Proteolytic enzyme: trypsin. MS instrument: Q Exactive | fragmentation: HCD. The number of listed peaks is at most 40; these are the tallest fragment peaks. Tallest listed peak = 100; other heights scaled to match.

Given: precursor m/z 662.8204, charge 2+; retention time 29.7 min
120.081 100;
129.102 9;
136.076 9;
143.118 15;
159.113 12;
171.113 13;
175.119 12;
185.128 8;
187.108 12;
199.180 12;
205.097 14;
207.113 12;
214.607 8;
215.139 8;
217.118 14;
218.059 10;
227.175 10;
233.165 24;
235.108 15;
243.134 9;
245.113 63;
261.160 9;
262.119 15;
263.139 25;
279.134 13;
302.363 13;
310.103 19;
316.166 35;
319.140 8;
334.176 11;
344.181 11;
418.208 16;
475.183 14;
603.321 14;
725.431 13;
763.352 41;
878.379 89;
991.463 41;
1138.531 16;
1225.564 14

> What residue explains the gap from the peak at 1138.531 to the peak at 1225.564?
Difference 87.033, in line with serine (S) (residue mass 87.032).

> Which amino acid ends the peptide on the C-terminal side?
The residue is arginine (R).

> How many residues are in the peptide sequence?
11 residues long.

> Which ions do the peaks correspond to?
| m/z | ion |
|---|---|
| 120.081 | imm F |
| 159.113 | a_2 |
| 175.119 | y_1 |
| 187.108 | b_2 |
| 207.113 | internal SF-CO |
| 233.165 | internal FL-CO |
| 235.108 | internal SF |
| 261.160 | internal FL |
| 316.166 | b_3-H2O |
| 334.176 | b_3 |
| 603.321 | y_5 |
| 763.352 | y_6 |
| 878.379 | y_7 |
| 991.463 | y_8 |
| 1138.531 | y_9 |
| 1225.564 | y_10 |

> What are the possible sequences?
* VSFLDC(+57.02)SNNLR (99%)

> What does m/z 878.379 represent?
Assignment for m/z 878.379: y_7, i.e. the last 7 residues (DCSNNLR), charge 1+.